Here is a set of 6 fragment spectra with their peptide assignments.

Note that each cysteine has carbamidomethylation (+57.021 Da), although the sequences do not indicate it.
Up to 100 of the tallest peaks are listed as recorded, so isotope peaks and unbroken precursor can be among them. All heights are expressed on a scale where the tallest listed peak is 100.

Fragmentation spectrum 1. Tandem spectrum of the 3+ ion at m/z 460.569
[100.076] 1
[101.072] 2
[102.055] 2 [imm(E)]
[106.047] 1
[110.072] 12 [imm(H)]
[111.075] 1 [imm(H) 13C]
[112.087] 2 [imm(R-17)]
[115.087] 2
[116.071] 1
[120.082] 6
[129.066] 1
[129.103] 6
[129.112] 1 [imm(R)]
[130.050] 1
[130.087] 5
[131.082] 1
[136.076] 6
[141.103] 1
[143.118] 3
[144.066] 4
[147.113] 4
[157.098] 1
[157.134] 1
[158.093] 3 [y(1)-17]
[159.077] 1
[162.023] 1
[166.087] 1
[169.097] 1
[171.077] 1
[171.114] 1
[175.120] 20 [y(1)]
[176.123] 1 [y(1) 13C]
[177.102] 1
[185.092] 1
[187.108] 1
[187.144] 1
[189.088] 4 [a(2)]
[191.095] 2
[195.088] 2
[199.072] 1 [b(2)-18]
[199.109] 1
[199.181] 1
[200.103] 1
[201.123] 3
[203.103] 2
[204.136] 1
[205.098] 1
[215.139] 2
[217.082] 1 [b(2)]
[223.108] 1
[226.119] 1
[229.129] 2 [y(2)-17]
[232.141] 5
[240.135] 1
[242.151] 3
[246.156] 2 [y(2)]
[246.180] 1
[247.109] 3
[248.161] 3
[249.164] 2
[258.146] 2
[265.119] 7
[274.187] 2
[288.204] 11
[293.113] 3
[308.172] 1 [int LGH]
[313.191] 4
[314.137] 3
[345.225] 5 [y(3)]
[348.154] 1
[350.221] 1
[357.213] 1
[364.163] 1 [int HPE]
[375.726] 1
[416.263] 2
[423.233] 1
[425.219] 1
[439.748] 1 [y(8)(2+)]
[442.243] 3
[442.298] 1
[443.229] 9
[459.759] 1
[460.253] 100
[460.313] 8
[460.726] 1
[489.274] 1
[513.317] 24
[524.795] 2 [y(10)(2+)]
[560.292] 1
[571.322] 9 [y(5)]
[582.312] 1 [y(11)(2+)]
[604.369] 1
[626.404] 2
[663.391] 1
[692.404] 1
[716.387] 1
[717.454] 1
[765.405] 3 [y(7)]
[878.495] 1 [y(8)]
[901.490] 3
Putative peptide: DTDGILGHPEVAR
Assignment confidence: 99%
From protein: S-adenosyl methyltransferase (SRIMR7_02500, A0ABY3YSP6)
Protein's organism: Streptomyces rimosus
Residues whose order the peaks leave open: D1-T2, G4-I5, G7-H8, P9-E10

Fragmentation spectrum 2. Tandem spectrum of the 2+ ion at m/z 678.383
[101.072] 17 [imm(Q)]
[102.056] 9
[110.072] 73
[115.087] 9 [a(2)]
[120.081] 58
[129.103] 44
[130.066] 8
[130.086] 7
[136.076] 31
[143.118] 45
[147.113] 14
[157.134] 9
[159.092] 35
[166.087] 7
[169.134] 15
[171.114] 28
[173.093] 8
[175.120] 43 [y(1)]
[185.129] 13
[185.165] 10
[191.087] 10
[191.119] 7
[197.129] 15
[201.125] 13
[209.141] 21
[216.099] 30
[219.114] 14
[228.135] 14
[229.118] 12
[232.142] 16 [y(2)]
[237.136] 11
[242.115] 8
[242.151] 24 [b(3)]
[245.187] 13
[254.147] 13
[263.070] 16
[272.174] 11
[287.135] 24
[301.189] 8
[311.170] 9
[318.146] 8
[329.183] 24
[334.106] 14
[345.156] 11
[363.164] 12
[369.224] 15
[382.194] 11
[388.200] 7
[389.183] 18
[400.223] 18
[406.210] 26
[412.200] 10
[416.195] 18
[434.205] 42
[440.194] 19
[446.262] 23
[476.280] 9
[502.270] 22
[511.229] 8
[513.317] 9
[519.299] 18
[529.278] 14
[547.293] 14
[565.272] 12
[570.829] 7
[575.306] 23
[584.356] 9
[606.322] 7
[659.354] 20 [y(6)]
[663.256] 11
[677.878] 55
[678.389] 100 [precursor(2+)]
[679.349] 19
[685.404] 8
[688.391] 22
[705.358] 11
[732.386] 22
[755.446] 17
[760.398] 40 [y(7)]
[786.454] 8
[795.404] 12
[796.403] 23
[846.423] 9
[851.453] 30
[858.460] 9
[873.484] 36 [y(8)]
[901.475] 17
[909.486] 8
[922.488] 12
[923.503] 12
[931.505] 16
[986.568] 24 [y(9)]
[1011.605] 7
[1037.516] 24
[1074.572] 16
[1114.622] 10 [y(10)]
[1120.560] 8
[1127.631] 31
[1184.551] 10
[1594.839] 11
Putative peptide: AAVQLLTAQIDGR
Assignment confidence: 90%
From protein: HTH-type transcriptional regulator DegA (degA1, A0ABY3YTK3)
Protein's organism: Streptomyces rimosus
Residues whose order the peaks leave open: A1-V3, A8-D11

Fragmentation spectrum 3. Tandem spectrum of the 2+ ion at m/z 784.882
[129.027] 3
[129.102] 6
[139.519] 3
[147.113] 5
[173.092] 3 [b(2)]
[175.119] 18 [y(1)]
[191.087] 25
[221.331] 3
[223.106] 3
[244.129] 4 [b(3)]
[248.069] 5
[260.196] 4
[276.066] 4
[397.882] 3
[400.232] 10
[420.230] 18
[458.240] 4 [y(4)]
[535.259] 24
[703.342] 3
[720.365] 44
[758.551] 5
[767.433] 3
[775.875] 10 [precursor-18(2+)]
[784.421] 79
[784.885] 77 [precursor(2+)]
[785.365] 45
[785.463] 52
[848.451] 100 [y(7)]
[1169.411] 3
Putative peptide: TAAAFGSDPHRPGER
Assignment confidence: 90%
From protein: Tyrocidine synthase 3 (tycC7, A0ABY3ZDT2)
Protein's organism: Streptomyces rimosus
Residues whose order the peaks leave open: T1-A2, A4-D8, P9-R11, P12-E14

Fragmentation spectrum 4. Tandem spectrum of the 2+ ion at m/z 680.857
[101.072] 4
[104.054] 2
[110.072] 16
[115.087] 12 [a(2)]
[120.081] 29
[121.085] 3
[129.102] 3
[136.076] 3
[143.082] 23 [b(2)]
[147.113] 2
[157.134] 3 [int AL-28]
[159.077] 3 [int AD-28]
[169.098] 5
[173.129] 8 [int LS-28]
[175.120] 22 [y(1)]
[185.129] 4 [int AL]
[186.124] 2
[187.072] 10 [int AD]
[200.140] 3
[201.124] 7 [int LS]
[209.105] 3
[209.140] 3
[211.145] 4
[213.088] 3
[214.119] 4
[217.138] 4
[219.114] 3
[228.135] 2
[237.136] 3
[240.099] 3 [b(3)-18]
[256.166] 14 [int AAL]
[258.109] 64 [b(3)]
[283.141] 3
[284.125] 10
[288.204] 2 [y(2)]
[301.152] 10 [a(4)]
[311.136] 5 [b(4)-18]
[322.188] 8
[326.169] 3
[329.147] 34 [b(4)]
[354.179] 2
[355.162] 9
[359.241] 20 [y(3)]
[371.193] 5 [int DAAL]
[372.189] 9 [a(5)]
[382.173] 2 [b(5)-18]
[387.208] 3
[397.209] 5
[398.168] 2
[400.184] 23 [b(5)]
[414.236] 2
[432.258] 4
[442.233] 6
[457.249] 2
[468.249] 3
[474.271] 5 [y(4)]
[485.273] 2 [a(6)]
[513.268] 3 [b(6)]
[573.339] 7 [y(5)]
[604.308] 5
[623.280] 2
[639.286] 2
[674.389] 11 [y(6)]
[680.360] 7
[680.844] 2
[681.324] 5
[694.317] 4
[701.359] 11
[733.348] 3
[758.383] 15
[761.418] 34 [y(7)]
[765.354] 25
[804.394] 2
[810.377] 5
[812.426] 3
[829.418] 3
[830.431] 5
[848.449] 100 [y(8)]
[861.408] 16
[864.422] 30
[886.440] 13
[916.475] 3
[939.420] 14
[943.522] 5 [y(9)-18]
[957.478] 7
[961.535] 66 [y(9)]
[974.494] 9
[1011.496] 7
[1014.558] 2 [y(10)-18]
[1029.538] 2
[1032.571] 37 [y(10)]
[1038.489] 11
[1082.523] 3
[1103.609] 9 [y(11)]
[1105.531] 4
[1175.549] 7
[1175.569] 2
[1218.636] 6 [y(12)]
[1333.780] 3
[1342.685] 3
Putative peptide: AADAALSSTVDALR
Assignment confidence: 99%
From protein: Homoserine dehydrogenase (hom, A0ABY3YYX2)
Protein's organism: Streptomyces rimosus
Residues whose order the peaks leave open: none

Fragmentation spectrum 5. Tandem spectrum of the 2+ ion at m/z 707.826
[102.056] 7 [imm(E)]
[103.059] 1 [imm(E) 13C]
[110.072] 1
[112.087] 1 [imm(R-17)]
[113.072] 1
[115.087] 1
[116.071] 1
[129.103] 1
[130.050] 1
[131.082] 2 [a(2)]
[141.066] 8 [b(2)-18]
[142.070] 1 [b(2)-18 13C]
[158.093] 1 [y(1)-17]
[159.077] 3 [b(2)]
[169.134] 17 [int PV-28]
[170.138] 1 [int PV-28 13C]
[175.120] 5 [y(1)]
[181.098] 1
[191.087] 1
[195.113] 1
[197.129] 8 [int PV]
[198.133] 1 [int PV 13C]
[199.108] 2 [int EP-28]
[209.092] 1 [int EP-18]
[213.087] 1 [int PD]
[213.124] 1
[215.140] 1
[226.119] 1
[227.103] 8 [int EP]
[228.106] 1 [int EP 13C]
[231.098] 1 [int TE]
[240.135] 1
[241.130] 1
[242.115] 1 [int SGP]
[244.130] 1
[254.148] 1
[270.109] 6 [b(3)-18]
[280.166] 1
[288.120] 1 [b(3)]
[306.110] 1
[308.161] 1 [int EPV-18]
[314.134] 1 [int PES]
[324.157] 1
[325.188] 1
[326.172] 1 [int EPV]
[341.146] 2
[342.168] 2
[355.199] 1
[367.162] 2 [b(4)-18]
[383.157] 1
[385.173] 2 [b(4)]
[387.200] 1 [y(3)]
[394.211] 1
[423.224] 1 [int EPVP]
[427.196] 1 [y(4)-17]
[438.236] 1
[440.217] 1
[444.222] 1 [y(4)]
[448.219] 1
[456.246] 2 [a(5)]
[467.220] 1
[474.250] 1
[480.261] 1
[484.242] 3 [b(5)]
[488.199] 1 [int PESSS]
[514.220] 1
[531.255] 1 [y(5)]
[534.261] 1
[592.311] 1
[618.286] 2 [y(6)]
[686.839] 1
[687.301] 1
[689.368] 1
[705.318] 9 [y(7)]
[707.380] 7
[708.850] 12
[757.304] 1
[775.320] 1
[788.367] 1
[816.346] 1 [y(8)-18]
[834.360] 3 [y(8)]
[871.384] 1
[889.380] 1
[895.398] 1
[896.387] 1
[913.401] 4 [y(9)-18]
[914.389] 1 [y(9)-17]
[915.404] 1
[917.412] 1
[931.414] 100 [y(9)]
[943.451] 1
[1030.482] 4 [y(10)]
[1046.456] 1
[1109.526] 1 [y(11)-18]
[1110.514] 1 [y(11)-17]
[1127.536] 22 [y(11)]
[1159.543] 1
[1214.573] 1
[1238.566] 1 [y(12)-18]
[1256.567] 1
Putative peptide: GTEPVPESSSGPDR
Assignment confidence: 99%
From protein: Beta-hexosaminidase (exo I1, A0ABY3YZZ6)
Protein's organism: Streptomyces rimosus
Residues whose order the peaks leave open: G1-T2, P12-D13

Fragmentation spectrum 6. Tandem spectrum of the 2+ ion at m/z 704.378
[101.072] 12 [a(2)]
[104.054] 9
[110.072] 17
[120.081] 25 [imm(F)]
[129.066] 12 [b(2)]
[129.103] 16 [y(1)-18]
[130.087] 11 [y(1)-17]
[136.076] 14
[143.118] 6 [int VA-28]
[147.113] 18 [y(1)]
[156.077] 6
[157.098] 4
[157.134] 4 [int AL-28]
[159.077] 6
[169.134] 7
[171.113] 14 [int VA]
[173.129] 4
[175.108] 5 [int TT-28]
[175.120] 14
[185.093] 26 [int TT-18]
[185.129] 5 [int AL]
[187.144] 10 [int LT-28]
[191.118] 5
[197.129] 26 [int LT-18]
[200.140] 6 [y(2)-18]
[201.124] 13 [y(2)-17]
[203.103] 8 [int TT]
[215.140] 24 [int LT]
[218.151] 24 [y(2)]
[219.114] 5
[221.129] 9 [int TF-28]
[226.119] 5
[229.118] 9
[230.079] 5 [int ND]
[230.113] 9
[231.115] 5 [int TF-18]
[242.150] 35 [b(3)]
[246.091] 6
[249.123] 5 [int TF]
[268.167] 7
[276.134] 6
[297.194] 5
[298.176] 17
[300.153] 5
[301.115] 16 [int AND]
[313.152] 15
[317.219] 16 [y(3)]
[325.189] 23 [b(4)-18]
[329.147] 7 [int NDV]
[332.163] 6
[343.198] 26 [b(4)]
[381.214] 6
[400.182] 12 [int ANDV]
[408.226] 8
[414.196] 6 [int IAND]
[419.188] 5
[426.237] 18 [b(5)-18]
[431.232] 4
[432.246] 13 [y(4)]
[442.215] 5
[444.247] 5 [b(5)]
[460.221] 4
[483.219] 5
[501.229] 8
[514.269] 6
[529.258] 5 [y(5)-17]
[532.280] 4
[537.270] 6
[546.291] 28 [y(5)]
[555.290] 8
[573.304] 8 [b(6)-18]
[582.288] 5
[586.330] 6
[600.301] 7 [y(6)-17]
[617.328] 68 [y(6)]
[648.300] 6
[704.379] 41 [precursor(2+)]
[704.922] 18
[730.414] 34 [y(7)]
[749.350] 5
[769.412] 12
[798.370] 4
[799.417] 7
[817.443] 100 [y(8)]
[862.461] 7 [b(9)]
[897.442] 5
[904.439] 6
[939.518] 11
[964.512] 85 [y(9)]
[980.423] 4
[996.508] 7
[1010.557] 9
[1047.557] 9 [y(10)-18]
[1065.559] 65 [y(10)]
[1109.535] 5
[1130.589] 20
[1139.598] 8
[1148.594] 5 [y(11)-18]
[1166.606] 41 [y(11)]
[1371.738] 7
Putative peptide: GALTTFSIANDVAK
Assignment confidence: 99%
From protein: Potassium-transporting ATPase ATP-binding subunit (kdpB1, A0ABY3YXL4)
Protein's organism: Streptomyces rimosus
Residues whose order the peaks leave open: G1-A2

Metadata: This sample is of Streptomyces rimosus subsp. rimosus origin. The digestion used trypsin. The mass spectrometer used for acquisition was Q Exactive HF. Fragment peaks have been charge-reduced to 1+ wherever their charge could be determined.